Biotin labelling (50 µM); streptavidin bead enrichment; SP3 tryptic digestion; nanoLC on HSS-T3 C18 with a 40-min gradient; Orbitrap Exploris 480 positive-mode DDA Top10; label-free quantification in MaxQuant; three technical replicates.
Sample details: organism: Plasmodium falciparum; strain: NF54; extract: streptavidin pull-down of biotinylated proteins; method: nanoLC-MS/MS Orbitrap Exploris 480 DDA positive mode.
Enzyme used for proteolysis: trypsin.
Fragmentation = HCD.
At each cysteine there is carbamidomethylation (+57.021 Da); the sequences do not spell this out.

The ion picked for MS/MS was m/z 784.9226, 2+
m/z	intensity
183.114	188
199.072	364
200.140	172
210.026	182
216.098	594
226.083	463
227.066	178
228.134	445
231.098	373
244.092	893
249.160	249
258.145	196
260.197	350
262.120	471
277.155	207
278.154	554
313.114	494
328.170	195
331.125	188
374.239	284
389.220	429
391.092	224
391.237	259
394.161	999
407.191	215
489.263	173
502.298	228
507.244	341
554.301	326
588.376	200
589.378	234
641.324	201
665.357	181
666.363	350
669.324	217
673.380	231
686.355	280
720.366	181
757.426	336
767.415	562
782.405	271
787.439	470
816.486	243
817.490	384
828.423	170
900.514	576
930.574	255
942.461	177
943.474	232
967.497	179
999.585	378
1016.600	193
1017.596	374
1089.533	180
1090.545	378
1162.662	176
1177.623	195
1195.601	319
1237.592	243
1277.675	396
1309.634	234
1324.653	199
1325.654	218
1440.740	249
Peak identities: 260.197 [y2 +IK], 374.239 [y3 +N], 489.263 [y4 +D], 673.380 [y6 +AL], 787.439 [y7 +N], 900.514 [y8 +I], 999.585 [y9 +V], 1162.662 [y10 +Y], 1277.675 [y11 +D], 1440.740 [y12 +Y], 407.191 [b3 +KYD], 669.324 [b5 +YV], 782.405 [b6 +I], 967.497 [b8 +NA], 1195.601 [b10 +LD], 1309.634 [b11 +N]
Top candidate: KYDYVINALDNIK
P(correct): 99%
Monoisotopic mass: 1567.8246 Da | Precursor error: +3.8 ppm | Intensity explained: 24% | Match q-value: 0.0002 | Residues whose order the peaks leave open: I12-K13
Looks chimeric with: NESFFNYYINQK, 2+, precursor 783.87. Ions: 244.092 [b2], 331.125 [b3], 502.298 [y4], 665.357 [y5], 828.423 [y6], 1089.533 [y8]